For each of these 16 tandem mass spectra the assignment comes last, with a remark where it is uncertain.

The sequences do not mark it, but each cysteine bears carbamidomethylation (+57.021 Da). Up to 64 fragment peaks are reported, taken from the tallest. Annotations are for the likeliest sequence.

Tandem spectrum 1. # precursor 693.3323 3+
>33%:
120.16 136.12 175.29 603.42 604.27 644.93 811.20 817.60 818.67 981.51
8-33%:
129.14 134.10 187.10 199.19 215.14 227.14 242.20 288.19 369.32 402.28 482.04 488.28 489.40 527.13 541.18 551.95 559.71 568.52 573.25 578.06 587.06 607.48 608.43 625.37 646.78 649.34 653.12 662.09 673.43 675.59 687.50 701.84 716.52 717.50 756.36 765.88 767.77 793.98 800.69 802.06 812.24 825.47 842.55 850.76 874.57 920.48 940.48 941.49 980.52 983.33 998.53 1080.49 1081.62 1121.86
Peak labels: 175.29 y1 +R, 288.19 y2 +L, 488.28 y4 +SI, 603.42 y5 +D, 716.52 y6 +L, 817.60 y7 +T, 980.52 y8 +Y, 625.37 b5, 811.20 b7 +AD, 940.48 b8 +E, 842.55 b8-H3PO4, 1080.49 b10-H2O, 129.14 a1, 687.50 precursor-H2O³⁺, 136.12 Y immonium, 812.24 b7 M+1, 818.67 y7 M+1
Proposed sequence: RTS[Phospho]SIADEGTYTLDSILR
Estimated confidence: tentative, 45%
Alternatives: RTSS[Phospho]IADEGTYTLDSILR (speculative, 30%); RT[Phospho]SSIADEGTYTLDSILR (speculative, 25%)

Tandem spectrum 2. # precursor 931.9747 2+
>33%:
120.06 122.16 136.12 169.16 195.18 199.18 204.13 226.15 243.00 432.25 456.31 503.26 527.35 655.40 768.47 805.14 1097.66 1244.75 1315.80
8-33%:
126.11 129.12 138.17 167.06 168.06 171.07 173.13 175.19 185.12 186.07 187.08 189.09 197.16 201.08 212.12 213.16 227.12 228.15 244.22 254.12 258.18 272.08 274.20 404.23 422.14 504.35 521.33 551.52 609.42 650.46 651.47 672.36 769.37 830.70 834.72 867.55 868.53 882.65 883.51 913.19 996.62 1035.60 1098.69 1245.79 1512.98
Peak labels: 175.19 y1 +R, 456.31 y4 +PAI, 527.35 y5 +A, 655.40 y6 +Q, 768.47 y7 +L, 867.55 y8 +V, 996.62 y9 +E, 1097.66 y10 +T, 1244.75 y11 +F, 1315.80 y12 +A, 805.14 y15²⁺ +PPV, 254.12 b3-H3PO4, 521.33 b6-H3PO4, 120.06 F immonium, 1098.69 y10 M+1, 1245.79 y11 M+1
Proposed sequence: SS[Phospho]PPVAFTEVLQAPAIR
Estimated confidence: fair, 70%
Alternatives: S[Phospho]SPPVAFTEVLQAPAIR (speculative, 25%)

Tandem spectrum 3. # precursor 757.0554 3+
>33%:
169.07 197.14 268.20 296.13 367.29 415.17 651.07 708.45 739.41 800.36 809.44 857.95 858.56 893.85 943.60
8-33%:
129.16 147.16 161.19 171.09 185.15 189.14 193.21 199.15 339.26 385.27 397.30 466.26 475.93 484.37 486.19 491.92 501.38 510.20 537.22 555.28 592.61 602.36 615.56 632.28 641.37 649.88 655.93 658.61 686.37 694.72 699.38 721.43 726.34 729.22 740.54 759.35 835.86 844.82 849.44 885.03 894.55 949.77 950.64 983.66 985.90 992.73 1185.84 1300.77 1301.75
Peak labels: 147.16 y1 +K, 501.38 y4 +QLL, 739.41 y6 +HT, 949.77 y8 +PL, 1300.77 y11 +PSS[Phospho], 651.07 y11²⁺, 759.35 y13²⁺ +SE, 809.44 y14²⁺ +T, 857.95 y15²⁺ +P, 893.85 y16²⁺ +A, 992.73 y18²⁺ +VV, 694.72 y19³⁺ +P, 189.14 b2 +TS, 385.27 b4 +PV, 555.28 b6 +VA, 885.03 b17²⁺, 129.16 y1-H2O, 721.43 y6-H2O, 983.66 y18-H2O²⁺, 171.09 b2-H2O, 268.20 b3-H2O, 367.29 b4-H2O, 466.26 b5-H2O, 835.86 b17-H3PO4²⁺, 161.19 a2, 484.37 b5 or y4-NH3, 602.36 y5 or y10²⁺, 740.54 y6 M+1
Proposed sequence: TSPVVAPTSEPSS[Phospho]PLHTQLLK
Estimated confidence: good, 85%
Alternatives: TSPVVAPTSEPS[Phospho]SPLHTQLLK (speculative, 10%)
Order not fixed by the main ion series: T1-S2, S9-E10, P11-S13, P14-L15, H16-T17, Q18-L20

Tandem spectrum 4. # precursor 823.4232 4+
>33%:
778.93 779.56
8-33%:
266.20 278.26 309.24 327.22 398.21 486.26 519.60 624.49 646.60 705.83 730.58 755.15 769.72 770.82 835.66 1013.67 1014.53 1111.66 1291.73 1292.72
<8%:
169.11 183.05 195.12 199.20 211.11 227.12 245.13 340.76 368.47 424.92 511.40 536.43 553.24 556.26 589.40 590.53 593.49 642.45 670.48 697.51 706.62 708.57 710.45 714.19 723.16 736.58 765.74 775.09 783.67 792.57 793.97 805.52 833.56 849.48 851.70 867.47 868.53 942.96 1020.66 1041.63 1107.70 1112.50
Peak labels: nothing assigned
Proposed sequence: none found

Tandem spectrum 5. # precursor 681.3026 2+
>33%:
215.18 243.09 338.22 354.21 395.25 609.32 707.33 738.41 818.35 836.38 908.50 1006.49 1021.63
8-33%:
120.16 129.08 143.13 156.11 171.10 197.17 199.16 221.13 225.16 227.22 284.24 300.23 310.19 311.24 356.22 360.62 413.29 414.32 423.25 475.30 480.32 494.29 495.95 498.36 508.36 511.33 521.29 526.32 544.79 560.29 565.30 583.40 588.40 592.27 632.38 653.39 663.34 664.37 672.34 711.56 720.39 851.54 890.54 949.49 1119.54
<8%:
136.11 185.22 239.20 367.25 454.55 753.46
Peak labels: 156.11 y1 +H, 354.21 y3 +PT, 521.29 y4 +S[Phospho], 592.27 y5 +A, 707.33 y6 +D, 836.38 y7 +E, 949.49 y8 +L, 475.30 y8²⁺, 1006.49 y9 +G, 1119.54 y10 +L, 560.29 y10²⁺, 243.09 b2 +EL, 356.22 b3 +L, 413.29 b4 +G, 526.32 b5 +L, 239.20 y2-H2O, 423.25 y4-H3PO4, 494.29 y5-H3PO4, 609.32 y6-H3PO4, 738.41 y7-H3PO4, 851.54 y8-H3PO4, 908.50 y9-H3PO4, 1021.63 y10-H3PO4, 511.33 y10-H3PO4²⁺, 225.16 b2-H2O, 338.22 b3-H2O, 395.25 b4-H2O, 508.36 b5-H2O, 753.46 b7-NH3, 215.18 a2, 498.36 a5, 632.38 precursor-H3PO4²⁺, 672.34 precursor-H2O²⁺
Proposed sequence: ELLGLEDAS[Phospho]PTH
Estimated confidence: good, 95%
Order not fixed by the main ion series: E1-L2, P10-T11

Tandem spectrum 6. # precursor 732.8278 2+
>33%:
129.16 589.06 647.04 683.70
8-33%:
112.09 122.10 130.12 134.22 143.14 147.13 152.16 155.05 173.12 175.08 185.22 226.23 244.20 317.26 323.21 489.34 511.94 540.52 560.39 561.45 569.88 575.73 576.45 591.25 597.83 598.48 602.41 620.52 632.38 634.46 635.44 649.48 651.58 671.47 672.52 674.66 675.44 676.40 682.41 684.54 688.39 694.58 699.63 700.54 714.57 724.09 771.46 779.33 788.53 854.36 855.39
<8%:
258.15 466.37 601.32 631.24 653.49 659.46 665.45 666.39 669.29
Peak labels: 175.08 y1 +R, 317.26 y3 +AA, 489.34 y5 +GD, 560.39 y6 +A, 688.39 y7 +Q, 569.88 y11²⁺, 647.04 y13²⁺ +PG, 682.41 y14²⁺ +A, 173.12 b2 +TA, 771.46 y8-H3PO4, 155.05 b2-H2O, 683.70 precursor-H3PO4²⁺, 724.09 precursor-H2O²⁺
Proposed sequence: TAPGPATT[Phospho]QAGDAAR
Estimated confidence: tentative, 60%
Alternatives: TAPGPAT[Phospho]TQAGDAAR (tentative, 40%)

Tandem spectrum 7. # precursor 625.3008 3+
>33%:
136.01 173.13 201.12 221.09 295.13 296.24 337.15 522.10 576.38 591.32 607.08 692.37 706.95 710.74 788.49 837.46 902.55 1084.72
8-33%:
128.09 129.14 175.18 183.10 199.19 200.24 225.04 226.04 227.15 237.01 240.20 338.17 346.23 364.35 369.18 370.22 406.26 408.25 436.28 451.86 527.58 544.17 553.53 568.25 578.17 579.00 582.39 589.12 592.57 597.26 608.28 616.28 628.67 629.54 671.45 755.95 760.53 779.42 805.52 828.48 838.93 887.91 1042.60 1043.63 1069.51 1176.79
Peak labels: 175.18 y1 +R, 406.26 y3 +AC, 591.32 y5 +GQ, 296.24 y5²⁺, 902.55 y8 +PLT, 451.86 y8²⁺, 755.95 y13²⁺, 837.46 y14²⁺ +Y, 887.91 y15²⁺ +T, 201.12 b2 +VT, 364.35 b3 +Y, 607.08 y11-H3PO4²⁺, 706.95 y13-H3PO4²⁺, 828.48 y14-H2O²⁺, 838.93 y15-H3PO4²⁺, 346.23 b3-H2O, 173.13 a2, 692.37 y6 or b6, 788.49 b7-NH3 or y14-H3PO4²⁺, 805.52 b7 or y7, 1069.51 y9 or b9, 136.01 Y immonium
Proposed sequence: VTYAEKLS[Phospho]PLTGQACR
Estimated confidence: firm, 99%
Order not fixed by the main ion series: A4-S8, P9-T11, G12-Q13, A14-C15

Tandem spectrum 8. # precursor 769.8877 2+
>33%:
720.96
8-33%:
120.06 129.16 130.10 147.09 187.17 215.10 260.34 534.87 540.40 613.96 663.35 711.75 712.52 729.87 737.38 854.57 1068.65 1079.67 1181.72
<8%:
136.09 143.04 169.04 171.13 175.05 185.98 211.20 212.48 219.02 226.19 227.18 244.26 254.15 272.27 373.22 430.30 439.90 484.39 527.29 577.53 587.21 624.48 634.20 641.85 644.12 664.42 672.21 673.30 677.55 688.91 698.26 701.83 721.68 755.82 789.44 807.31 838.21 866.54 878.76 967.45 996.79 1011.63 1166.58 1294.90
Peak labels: nothing assigned
Proposed sequence: no peptide assigned

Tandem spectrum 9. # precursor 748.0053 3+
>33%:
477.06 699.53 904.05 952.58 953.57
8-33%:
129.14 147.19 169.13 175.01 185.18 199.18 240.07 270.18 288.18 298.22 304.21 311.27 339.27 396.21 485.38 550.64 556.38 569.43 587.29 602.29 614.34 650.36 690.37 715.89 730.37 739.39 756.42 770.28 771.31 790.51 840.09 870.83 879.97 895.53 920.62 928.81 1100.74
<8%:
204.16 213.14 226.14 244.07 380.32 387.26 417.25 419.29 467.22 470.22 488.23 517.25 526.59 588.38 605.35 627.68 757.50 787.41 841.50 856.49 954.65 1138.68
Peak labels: 304.21 y2 +ER, 419.29 y3 +D, 556.38 y4 +H, 756.42 y6 +SL, 952.58 y8 +PV, 477.06 y8²⁺, 1138.68 y10 +SV, 380.32 y10³⁺, 690.37 y18³⁺, 288.18 b3 +SSI, 387.26 b4 +V, 588.38 b6 +SN, 787.41 b15²⁺, 739.39 y6-NH3, 270.18 b3-H2O, 587.29 b11-H2O²⁺, 147.19 a2, 175.01 b2 or y1, 928.81 y16²⁺ or y17-H3PO4²⁺, 757.50 y6 M+1
Proposed sequence: SSIVSNS[Phospho]SFDSVPVSLHDER
Estimated confidence: tentative, 40%
Alternatives: SSIVSNSS[Phospho]FDSVPVSLHDER (speculative, 35%); SSIVS[Phospho]NSSFDSVPVSLHDER (speculative, 20%)

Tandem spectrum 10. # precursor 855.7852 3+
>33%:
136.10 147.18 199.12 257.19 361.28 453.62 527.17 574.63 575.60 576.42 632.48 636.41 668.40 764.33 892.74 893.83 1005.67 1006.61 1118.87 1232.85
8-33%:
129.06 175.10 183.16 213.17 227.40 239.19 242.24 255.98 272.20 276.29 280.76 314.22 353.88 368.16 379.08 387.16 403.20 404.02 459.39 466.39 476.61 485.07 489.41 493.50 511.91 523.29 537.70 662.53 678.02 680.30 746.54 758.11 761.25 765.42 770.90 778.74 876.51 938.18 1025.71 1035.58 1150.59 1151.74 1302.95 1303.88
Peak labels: 147.18 y1 +K, 361.28 y3 +TL, 489.41 y4 +Q, 636.41 y5 +F, 1005.67 y8 +LQQ, 1118.87 y9 +L, 1302.95 y11 +AL, 511.91 b9²⁺, 1150.59 b10 +Q, 632.48 b11²⁺ +L, 242.24 y2-H2O, 746.54 y6-H2O, 892.74 b16-H2O²⁺ or y7, 1006.61 y8 M+1, 1303.88 y11 M+1
Proposed sequence: AALSS[Phospho]QQQQQLALLLQQFQTLK
Estimated confidence: tentative, 55%
Alternatives: AALS[Phospho]SQQQQQLALLLQQFQTLK (tentative, 45%)

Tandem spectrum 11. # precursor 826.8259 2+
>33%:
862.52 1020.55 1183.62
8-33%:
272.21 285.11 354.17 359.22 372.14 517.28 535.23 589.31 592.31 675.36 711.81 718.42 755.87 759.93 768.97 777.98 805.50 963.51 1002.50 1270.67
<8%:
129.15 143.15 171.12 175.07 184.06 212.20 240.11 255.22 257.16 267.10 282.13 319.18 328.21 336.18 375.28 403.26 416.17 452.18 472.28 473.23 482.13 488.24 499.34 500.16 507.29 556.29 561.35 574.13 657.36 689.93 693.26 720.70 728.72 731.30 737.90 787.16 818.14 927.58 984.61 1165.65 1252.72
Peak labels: 175.07 y1 +R, 272.21 y2 +P, 359.22 y3 +S, 488.24 y4 +E, 589.31 y5 +T, 718.42 y6 +E, 805.50 y7 +S, 862.52 y8 +G, 963.51 y9 +T, 1020.55 y10 +G, 1183.62 y11 +Y, 1270.67 y12 +S, 282.13 b3 +GGS[Phospho], 255.22 y2-NH3, 1002.50 y10-H2O, 1252.72 y12-H2O, 184.06 b3-H3PO4, 285.11 b4-H3PO4, 372.14 b5-H3PO4, 452.18 b5-H2O, 535.23 b6-H3PO4, 592.31 b7-H3PO4, 693.26 b8-H3PO4, 777.98 precursor-H3PO4²⁺
Proposed sequence: GGS[Phospho]TSYGTGSETESPR
Estimated confidence: good, 95%
Order not fixed by the main ion series: G1-S3

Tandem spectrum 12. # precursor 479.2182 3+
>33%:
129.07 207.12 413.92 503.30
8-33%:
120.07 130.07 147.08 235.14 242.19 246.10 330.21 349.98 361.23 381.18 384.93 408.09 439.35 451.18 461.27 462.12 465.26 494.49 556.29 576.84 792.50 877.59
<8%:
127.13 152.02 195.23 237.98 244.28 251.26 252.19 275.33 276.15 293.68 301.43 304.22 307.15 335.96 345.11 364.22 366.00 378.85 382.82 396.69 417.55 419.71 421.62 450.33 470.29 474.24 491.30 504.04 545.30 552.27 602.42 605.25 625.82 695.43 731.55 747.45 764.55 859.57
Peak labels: 147.08 y1 +K, 275.33 y2 +K, 235.14 b2 +SF, 129.07 y1-H2O, 491.30 y4-H3PO4, 695.43 y6-H3PO4, 552.27 y9-H3PO4²⁺, 625.82 y10-H3PO4²⁺, 545.30 b5-H3PO4, 602.42 b6-H3PO4, 207.12 a2, 246.10 y4-H3PO4²⁺ or y5³⁺, 120.07 F immonium
Proposed sequence: SFKLS[Phospho]GFS[Phospho]FKK
Estimated confidence: good, 95%
Order not fixed by the main ion series: S1-F2, K3-F9

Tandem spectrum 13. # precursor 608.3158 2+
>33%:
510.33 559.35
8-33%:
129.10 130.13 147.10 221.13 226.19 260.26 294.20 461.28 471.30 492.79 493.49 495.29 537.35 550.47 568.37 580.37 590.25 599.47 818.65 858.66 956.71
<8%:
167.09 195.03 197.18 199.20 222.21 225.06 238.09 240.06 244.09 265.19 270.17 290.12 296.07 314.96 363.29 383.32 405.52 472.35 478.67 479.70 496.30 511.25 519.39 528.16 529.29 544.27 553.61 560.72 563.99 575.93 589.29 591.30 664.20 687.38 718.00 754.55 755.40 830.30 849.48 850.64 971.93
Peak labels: 147.10 y1 +K, 260.26 y2 +I, 472.35 y4 +PD, 265.19 y5²⁺ +G, 294.20 b2 +RH, 461.28 b3 +S[Phospho], 687.38 b5 +LI, 363.29 b3-H3PO4, 589.29 b5-H3PO4, 858.66 b8-H3PO4, 129.10 a1 or y1-H2O, 559.35 precursor-H3PO4²⁺, 599.47 precursor-H2O²⁺
Proposed sequence: RHS[Phospho]LIGPDIK
Estimated confidence: firm, 99%
Order not fixed by the main ion series: R1-H2, P7-D8

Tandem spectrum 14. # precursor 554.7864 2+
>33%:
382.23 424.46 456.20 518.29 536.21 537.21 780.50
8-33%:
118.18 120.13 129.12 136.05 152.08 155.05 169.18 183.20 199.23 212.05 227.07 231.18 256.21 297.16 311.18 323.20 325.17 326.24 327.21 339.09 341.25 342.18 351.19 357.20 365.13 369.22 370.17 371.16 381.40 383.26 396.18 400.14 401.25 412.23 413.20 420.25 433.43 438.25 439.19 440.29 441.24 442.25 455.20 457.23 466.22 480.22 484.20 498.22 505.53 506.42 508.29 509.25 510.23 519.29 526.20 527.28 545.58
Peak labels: 118.18 y1 +V, 231.18 y2 +I, 155.05 b2 +GP, 256.21 b3 +T, 369.22 b4 +I, 536.21 b5 +S[Phospho], 442.25 y4-H2O, 351.19 b4-H2O, 438.25 b5-H3PO4, 518.29 b5-H2O, 780.50 b8-H3PO4, 341.25 a4 or y3-H2O
Proposed sequence: GPTIS[Phospho]LTQIV
Estimated confidence: tentative, 55%
Alternatives: GPTISLT[Phospho]QIV (tentative, 45%)

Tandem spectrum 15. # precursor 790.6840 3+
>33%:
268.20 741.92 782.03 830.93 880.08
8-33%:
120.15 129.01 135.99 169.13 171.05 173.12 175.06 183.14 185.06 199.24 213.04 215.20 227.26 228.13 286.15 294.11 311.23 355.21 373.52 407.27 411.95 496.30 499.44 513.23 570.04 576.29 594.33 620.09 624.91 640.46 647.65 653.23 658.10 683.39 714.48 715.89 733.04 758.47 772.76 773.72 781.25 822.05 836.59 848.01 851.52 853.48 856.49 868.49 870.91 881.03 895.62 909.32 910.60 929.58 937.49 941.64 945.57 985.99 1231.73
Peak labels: 175.06 y1 +R, 576.29 y5, 773.72 y13²⁺, 880.08 y15²⁺ +PD, 929.58 y16²⁺ +V, 173.12 b2 +AT, 286.15 b3 +L, 513.23 b5 +LN, 937.49 b9, 624.91 y11-H3PO4²⁺, 830.93 y15-H3PO4²⁺, 870.91 y15-H2O²⁺, 268.20 b3-H2O, 496.30 b5-NH3, 594.33 b6-H2O, 941.64 b18-H3PO4²⁺, 853.48 b15-H2O²⁺ or y8-H3PO4
Proposed sequence: ATLLNVPDLSDS[Phospho]IHS[Phospho]ANASER
Estimated confidence: fair, 80%
Alternatives: ATLLNVPDLS[Phospho]DSIHS[Phospho]ANASER (speculative, 10%)

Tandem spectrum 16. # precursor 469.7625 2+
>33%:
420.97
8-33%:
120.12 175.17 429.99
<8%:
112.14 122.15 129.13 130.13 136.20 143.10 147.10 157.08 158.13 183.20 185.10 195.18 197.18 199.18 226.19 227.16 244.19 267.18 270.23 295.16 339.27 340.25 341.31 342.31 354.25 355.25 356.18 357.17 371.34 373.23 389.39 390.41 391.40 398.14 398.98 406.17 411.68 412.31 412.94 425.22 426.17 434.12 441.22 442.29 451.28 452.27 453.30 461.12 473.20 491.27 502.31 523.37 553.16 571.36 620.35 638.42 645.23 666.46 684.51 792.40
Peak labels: 175.17 y1 +R, 502.31 y4 +LTL, 157.08 y1-H2O, 571.36 y5-H3PO4, 684.51 y6-H3PO4, 339.27 b3-H3PO4, 452.27 b4-H3PO4, 666.46 b6-H3PO4, 129.13 a1, 420.97 precursor-H3PO4²⁺, 453.30 b4-H3PO4 M+1
Proposed sequence: RLS[Phospho]LTLR
Estimated confidence: fair, 65%
Alternatives: RLSLT[Phospho]LR (speculative, 35%)

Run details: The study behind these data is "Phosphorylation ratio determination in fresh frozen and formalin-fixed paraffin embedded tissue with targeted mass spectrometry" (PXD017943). Sample from Homo sapiens. The study tests whether targeted parallel reaction monitoring (PRM) can determine phosphorylation ratios of selected phosphosites (AHNAK, CAMK2D, EIF4B, EGFR) in formalin-fixed paraffin-embedded (FFPE) tissue as well as in fresh frozen (FF) tissue. Normal brain and glioblastoma tissues were processed in parallel as FF and FFPE, with stable isotope labelled peptide spikes and repeated processing and injections to assess reproducibility. The mass spectrometer was Orbitrap Fusion Lumos. Fragment tolerance: 0.5 m/z.